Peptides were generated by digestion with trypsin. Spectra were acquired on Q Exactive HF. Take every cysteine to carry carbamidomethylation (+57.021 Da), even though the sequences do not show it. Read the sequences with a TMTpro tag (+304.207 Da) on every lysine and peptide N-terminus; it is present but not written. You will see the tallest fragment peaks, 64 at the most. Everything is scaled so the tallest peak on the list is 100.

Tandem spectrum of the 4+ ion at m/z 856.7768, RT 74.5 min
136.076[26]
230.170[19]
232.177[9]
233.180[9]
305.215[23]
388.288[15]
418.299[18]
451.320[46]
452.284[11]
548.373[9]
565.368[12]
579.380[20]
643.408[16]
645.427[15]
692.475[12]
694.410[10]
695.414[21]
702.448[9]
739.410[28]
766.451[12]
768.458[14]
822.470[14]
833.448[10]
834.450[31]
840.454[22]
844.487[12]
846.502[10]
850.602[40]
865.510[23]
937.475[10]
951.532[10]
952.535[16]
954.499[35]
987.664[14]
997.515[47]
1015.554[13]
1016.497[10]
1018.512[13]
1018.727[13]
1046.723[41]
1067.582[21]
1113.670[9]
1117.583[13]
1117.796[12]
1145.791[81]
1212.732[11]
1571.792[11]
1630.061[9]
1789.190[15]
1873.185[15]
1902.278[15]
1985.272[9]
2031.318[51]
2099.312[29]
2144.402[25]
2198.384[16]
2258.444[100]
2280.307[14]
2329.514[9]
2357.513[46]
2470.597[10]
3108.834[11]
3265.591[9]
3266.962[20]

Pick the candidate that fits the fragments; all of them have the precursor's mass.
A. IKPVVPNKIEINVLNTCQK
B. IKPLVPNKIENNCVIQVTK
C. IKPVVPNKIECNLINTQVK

A, which is IKPVVPNKIEINVLNTCQK. How many b and y ions match? 17 for A, 3 for B and 8 for C.

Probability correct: 99%
Peak labels:
y1	451.320
y2	579.380
y3	739.410
y4	840.454
y5	954.499
y6	1067.582
b1	418.299
b2	850.602
b4	1046.723
b5	1145.791
b8	1789.190
b9	1902.278
b10	2031.318
b11	2144.402
b12	2258.444
b13	2357.513
b14	2470.597
y5-NH3	937.475
a4	1018.727
a5	1117.796
a13	2329.514
intact tag	305.215